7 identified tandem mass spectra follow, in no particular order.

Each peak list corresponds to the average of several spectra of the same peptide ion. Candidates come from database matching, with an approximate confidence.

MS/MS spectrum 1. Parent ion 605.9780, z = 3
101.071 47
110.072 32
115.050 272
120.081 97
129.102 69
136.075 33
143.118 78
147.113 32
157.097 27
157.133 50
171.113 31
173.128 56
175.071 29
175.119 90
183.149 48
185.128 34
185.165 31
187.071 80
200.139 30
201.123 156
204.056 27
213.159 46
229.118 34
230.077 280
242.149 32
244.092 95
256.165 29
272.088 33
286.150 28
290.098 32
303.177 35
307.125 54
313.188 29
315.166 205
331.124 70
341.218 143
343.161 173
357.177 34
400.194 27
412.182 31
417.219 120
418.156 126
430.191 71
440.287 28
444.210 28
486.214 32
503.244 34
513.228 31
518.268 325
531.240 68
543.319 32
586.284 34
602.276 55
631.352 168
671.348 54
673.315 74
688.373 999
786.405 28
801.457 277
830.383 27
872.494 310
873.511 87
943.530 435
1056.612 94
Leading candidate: (+43.01)-ADISSDQIAAIGITNQR
Match confidence: firm, 99%
Other candidates: none
Interpreted peaks:
101.071 47 imm. Q
110.072 32 ?
115.050 272 b1+
120.081 97 ?
129.102 69 ?
136.075 33 ?
143.118 78 internal IG-CO
147.113 32 ?
157.097 27 ?
157.133 50 internal IA-CO
171.113 31 internal IG
173.128 56 internal IS-CO
175.071 29 internal SS
175.119 90 y1+
183.149 48 ?
185.128 34 internal IA
185.165 31 ?
187.071 80 ?
200.139 30 ?
201.123 156 internal IS
204.056 27 ?
213.159 46 ?
229.118 34 internal DI
230.077 280 b2+
242.149 32 internal QI
244.092 95 internal DQ
256.165 29 internal IAA
272.088 33 internal SSD-H2O
286.150 28 y2-NH3+
290.098 32 internal SSD
303.177 35 y2+
307.125 54 ?
313.188 29 internal QIA
315.166 205 a3+
331.124 70 internal SDQ
341.218 143 ?
343.161 173 b3+
357.177 34 internal DQI
400.194 27 y3-NH3+
412.182 31 b4-H2O+
417.219 120 y3+
418.156 126 internal SSDQ
430.191 71 b4+
440.287 28 ?
444.210 28 internal SDQI
486.214 32 ?
503.244 34 ?
513.228 31 ?
518.268 325 y4+
531.240 68 ?
543.319 32 ?
586.284 34 ?
602.276 55 ?
631.352 168 y5+
671.348 54 y6-NH3+
673.315 74 ?
688.373 999 y6+
786.405 28 ?
801.457 277 y7+
830.383 27 ?
872.494 310 y8+
873.511 87 y8+ 13C
943.530 435 y9+
1056.612 94 y10+

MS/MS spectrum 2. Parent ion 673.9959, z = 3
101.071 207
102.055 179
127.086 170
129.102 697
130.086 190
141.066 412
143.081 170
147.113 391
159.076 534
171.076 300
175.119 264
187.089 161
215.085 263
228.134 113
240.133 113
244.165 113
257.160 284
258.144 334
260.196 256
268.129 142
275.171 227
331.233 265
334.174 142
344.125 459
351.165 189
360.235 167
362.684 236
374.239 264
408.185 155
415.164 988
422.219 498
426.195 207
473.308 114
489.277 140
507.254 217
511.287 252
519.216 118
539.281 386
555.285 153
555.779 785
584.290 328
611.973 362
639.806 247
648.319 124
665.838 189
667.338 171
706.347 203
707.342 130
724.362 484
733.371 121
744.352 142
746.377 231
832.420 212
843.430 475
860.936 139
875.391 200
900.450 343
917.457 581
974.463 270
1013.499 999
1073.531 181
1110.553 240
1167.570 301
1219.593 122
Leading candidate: GEPGP(+31.99)TGIQGPPGPAGEEGKR
Match confidence: good, 90%
Other candidates: none
Interpreted peaks:
101.071 207 imm. Q
102.055 179 imm. E
127.086 170 ?
129.102 697 ?
130.086 190 ?
141.066 412 ?
143.081 170 ?
147.113 391 ?
159.076 534 a2+
171.076 300 ?
175.119 264 y1+
187.089 161 ?
215.085 263 ?
228.134 113 ?
240.133 113 ?
244.165 113 ?
257.160 284 ?
258.144 334 ?
260.196 256 ?
268.129 142 ?
275.171 227 ?
331.233 265 ?
334.174 142 ?
344.125 459 ?
351.165 189 ?
360.235 167 y3+
362.684 236 ?
374.239 264 ?
408.185 155 ?
415.164 988 ?
422.219 498 y8++
426.195 207 ?
473.308 114 ?
489.277 140 y4+
507.254 217 ?
511.287 252 ?
519.216 118 ?
539.281 386 ?
555.285 153 ?
555.779 785 ?
584.290 328 ?
611.973 362 y19+++
639.806 247 ?
648.319 124 ?
665.838 189 ?
667.338 171 ?
706.347 203 ?
707.342 130 ?
724.362 484 ?
733.371 121 ?
744.352 142 ?
746.377 231 y7+
832.420 212 ?
843.430 475 y8+
860.936 139 ?
875.391 200 ?
900.450 343 y9+
917.457 581 y19++
974.463 270 ?
1013.499 999 ?
1073.531 181 ?
1110.553 240 ?
1167.570 301 ?
1219.593 122 ?

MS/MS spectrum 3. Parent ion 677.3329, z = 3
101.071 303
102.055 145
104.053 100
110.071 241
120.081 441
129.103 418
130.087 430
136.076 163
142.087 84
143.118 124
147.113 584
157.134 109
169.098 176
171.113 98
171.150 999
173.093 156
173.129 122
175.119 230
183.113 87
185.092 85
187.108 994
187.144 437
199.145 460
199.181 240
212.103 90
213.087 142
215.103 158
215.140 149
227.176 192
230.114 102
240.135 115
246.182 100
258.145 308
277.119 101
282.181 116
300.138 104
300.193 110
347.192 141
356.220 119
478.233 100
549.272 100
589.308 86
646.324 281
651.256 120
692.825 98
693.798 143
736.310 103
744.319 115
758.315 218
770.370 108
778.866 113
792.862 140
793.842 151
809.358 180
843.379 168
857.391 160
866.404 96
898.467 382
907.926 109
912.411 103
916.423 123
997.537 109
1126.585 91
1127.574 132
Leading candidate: VVTLSGFVESQAQAEEAVK, carrying a potassium ion in place of a proton (+37.956 Da) at an undetermined site
Match confidence: good, 90%
Other candidates: none
Interpreted peaks:
101.071 303 imm. Q
102.055 145 imm. E
104.053 100 ?
110.071 241 ?
120.081 441 imm. F
129.103 418 y1-H2O+
130.087 430 y1-NH3+
136.076 163 ?
142.087 84 ?
143.118 124 ?
147.113 584 y1+
157.134 109 ?
169.098 176 ?
171.113 98 ?
171.150 999 a2+
173.093 156 ?
173.129 122 ?
175.119 230 ?
183.113 87 ?
185.092 85 ?
187.108 994 ?
187.144 437 ?
199.145 460 b2+
199.181 240 ?
212.103 90 ?
213.087 142 ?
215.103 158 ?
215.140 149 ?
227.176 192 ?
230.114 102 ?
240.135 115 internal LSG-H2O
246.182 100 y2+
258.145 308 internal LSG
277.119 101 ?
282.181 116 b3-H2O+
300.138 104 ?
300.193 110 b3+
347.192 141 ?
356.220 119 ?
478.233 100 ?
549.272 100 ?
589.308 86 ?
646.324 281 ?
651.256 120 ?
692.825 98 ?
693.798 143 ?
736.310 103 ?
744.319 115 ?
758.315 218 ?
770.370 108 ?
778.866 113 ?
792.862 140 ?
793.842 151 ?
809.358 180 y15++
843.379 168 ?
857.391 160 y16-NH3++
866.404 96 ?
898.467 382 ?
907.926 109 ?
912.411 103 ?
916.423 123 y17++
997.537 109 ?
1126.585 91 ?
1127.574 132 ?

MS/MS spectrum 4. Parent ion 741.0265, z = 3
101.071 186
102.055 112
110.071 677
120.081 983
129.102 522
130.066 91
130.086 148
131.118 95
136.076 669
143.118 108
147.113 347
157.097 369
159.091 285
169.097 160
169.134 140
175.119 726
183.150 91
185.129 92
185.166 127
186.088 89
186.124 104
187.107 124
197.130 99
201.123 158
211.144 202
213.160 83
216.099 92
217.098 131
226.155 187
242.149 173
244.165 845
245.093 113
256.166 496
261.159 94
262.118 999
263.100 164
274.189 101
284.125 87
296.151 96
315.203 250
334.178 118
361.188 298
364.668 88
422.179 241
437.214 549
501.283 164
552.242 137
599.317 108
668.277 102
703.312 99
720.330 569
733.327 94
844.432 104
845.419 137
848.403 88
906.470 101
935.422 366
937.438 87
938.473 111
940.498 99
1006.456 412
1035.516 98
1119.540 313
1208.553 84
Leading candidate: VGVLQGTTQETFGNEHWAPK, carrying a sodium ion in place of a proton (+21.982 Da) at an undetermined site
Match confidence: good, 90%
Other candidates: none
Interpreted peaks:
101.071 186 imm. Q
102.055 112 imm. E
110.071 677 imm. H
120.081 983 imm. F
129.102 522 a2+
130.066 91 ?
130.086 148 y1-NH3+
131.118 95 ?
136.076 669 ?
143.118 108 ?
147.113 347 y1+
157.097 369 b2+
159.091 285 imm. W
169.097 160 ?
169.134 140 ?
175.119 726 ?
183.150 91 ?
185.129 92 ?
185.166 127 ?
186.088 89 ?
186.124 104 ?
187.107 124 ?
197.130 99 ?
201.123 158 ?
211.144 202 ?
213.160 83 ?
216.099 92 ?
217.098 131 ?
226.155 187 y2-H2O+
242.149 173 ?
244.165 845 y2+
245.093 113 ?
256.166 496 b3+
261.159 94 ?
262.118 999 ?
263.100 164 ?
274.189 101 ?
284.125 87 ?
296.151 96 ?
315.203 250 y3+
334.178 118 ?
361.188 298 ?
364.668 88 ?
422.179 241 ?
437.214 549 ?
501.283 164 y4+
552.242 137 ?
599.317 108 ?
668.277 102 ?
703.312 99 ?
720.330 569 ?
733.327 94 y12++
844.432 104 ?
845.419 137 ?
848.403 88 ?
906.470 101 ?
935.422 366 ?
937.438 87 ?
938.473 111 ?
940.498 99 ?
1006.456 412 ?
1035.516 98 ?
1119.540 313 ?
1208.553 84 y10+

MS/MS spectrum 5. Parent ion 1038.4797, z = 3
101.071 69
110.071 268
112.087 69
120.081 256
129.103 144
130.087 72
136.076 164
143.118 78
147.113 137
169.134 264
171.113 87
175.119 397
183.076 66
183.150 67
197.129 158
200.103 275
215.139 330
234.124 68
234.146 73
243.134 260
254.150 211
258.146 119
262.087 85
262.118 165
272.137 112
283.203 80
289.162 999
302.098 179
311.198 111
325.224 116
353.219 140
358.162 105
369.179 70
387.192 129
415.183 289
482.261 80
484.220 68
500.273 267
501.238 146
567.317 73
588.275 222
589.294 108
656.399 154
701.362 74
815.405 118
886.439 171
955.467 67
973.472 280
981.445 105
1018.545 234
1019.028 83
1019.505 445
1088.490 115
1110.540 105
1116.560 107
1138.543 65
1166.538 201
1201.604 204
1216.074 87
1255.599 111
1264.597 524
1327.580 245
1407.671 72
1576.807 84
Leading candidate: LEDGLPVGVVDVVEGLD(+79.97)GC(+57.02)HSANISPDNR
Match confidence: good, 90%
Other candidates: none
Interpreted peaks:
101.071 69 ?
110.071 268 imm. H
112.087 69 imm. R-NH3
120.081 256 ?
129.103 144 ?
130.087 72 ?
136.076 164 ?
143.118 78 ?
147.113 137 ?
169.134 264 ?
171.113 87 ?
175.119 397 y1+
183.076 66 ?
183.150 67 ?
197.129 158 ?
200.103 275 ?
215.139 330 a2+
234.124 68 ?
234.146 73 ?
243.134 260 b2+
254.150 211 internal PVG
258.146 119 ?
262.087 85 ?
262.118 165 ?
272.137 112 y2-NH3+
283.203 80 ?
289.162 999 y2+
302.098 179 internal EDG
311.198 111 ?
325.224 116 ?
353.219 140 internal PVGV
358.162 105 b3+
369.179 70 ?
387.192 129 a4+
415.183 289 b4+
482.261 80 ?
484.220 68 y4-NH3+
500.273 267 ?
501.238 146 y4+
567.317 73 internal PVGVVD
588.275 222 y5+
589.294 108 ?
656.399 154 ?
701.362 74 y6+
815.405 118 y7+
886.439 171 y8+
955.467 67 y9-H2O+
973.472 280 y9+
981.445 105 ?
1018.545 234 ?
1019.028 83 ?
1019.505 445 ?
1088.490 115 ?
1110.540 105 y10+
1116.560 107 ?
1138.543 65 ?
1166.538 201 ?
1201.604 204 ?
1216.074 87 ?
1255.599 111 ?
1264.597 524 ?
1327.580 245 y12+
1407.671 72 ?
1576.807 84 ?

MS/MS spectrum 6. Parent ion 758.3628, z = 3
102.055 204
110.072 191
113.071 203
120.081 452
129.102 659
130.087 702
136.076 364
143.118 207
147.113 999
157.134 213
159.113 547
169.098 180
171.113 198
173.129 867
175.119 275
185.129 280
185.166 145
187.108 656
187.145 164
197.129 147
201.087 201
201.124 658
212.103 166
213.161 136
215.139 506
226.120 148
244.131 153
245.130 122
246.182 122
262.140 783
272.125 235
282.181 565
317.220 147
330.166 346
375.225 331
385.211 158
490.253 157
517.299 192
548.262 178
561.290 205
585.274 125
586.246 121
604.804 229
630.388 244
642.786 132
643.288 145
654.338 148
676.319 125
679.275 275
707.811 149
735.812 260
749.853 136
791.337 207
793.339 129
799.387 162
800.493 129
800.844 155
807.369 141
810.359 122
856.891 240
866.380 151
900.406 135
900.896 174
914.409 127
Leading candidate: VSLELGGNAPFIVFDDADLDK plus a potassium ion in place of a proton (+37.956 Da), site not determined
Match confidence: good, 90%
Other candidates: none
Interpreted peaks:
102.055 204 imm. E
110.072 191 ?
113.071 203 ?
120.081 452 imm. F
129.102 659 y1-H2O+
130.087 702 y1-NH3+
136.076 364 ?
143.118 207 ?
147.113 999 y1+
157.134 213 ?
159.113 547 a2+
169.098 180 b2-H2O+
171.113 198 ?
173.129 867 ?
175.119 275 ?
185.129 280 ?
185.166 145 ?
187.108 656 b2+
187.145 164 ?
197.129 147 ?
201.087 201 ?
201.124 658 ?
212.103 166 ?
213.161 136 ?
215.139 506 ?
226.120 148 ?
244.131 153 y2-H2O+
245.130 122 ?
246.182 122 ?
262.140 783 y2+
272.125 235 ?
282.181 565 b3-H2O+
317.220 147 ?
330.166 346 internal SLE
375.225 331 y3+
385.211 158 ?
490.253 157 y4+
517.299 192 ?
548.262 178 ?
561.290 205 y5+
585.274 125 ?
586.246 121 y10-NH3++
604.804 229 ?
630.388 244 ?
642.786 132 ?
643.288 145 ?
654.338 148 ?
676.319 125 y6+
679.275 275 ?
707.811 149 y12-H2O++
735.812 260 ?
749.853 136 ?
791.337 207 ?
793.339 129 ?
799.387 162 ?
800.493 129 ?
800.844 155 y14-NH3++
807.369 141 ?
810.359 122 ?
856.891 240 ?
866.380 151 y16++
900.406 135 ?
900.896 174 ?
914.409 127 y17-NH3++

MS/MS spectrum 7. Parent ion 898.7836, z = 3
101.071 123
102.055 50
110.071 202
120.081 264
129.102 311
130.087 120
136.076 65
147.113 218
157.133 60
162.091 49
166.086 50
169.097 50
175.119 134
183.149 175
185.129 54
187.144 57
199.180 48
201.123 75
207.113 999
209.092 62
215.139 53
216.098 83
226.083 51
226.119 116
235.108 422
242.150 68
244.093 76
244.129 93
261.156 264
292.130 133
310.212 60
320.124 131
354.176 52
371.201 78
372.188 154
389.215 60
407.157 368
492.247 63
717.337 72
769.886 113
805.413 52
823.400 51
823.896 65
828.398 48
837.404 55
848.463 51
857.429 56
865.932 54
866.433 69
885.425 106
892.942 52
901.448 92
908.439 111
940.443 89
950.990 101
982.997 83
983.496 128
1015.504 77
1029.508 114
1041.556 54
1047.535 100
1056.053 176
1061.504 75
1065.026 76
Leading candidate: SFGDIPLVHGM(+15.99)PFISGIGIEALQNK with a potassium ion in place of a proton (+37.956 Da); the site is not settled
Match confidence: good, 85%
Other candidates: none
Interpreted peaks:
101.071 123 imm. Q
102.055 50 ?
110.071 202 imm. H
120.081 264 imm. F
129.102 311 y1-H2O+
130.087 120 y1-NH3+
136.076 65 ?
147.113 218 y1+
157.133 60 internal AL-CO
162.091 49 ?
166.086 50 ?
169.097 50 ?
175.119 134 ?
183.149 175 ?
185.129 54 internal AL
187.144 57 ?
199.180 48 ?
201.123 75 internal IS
207.113 999 a2+
209.092 62 ?
215.139 53 ?
216.098 83 ?
226.083 51 ?
226.119 116 ?
235.108 422 b2+
242.150 68 internal LQ
244.093 76 ?
244.129 93 y2-NH3+
261.156 264 y2+
292.130 133 b3+
310.212 60 internal PLV
320.124 131 internal FGD
354.176 52 ?
371.201 78 y3-H2O+
372.188 154 y3-NH3+
389.215 60 y3+
407.157 368 b4+
492.247 63 ?
717.337 72 ?
769.886 113 ?
805.413 52 ?
823.400 51 ?
823.896 65 ?
828.398 48 ?
837.404 55 ?
848.463 51 ?
857.429 56 ?
865.932 54 ?
866.433 69 ?
885.425 106 ?
892.942 52 ?
901.448 92 ?
908.439 111 ?
940.443 89 ?
950.990 101 y18-CH4SO++
982.997 83 y18++
983.496 128 y18++ 13C
1015.504 77 ?
1029.508 114 ?
1041.556 54 ?
1047.535 100 ?
1056.053 176 ?
1061.504 75 b20++
1065.026 76 ?

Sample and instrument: Source species: Escherichia coli. The data were collected using HCD fragmentation.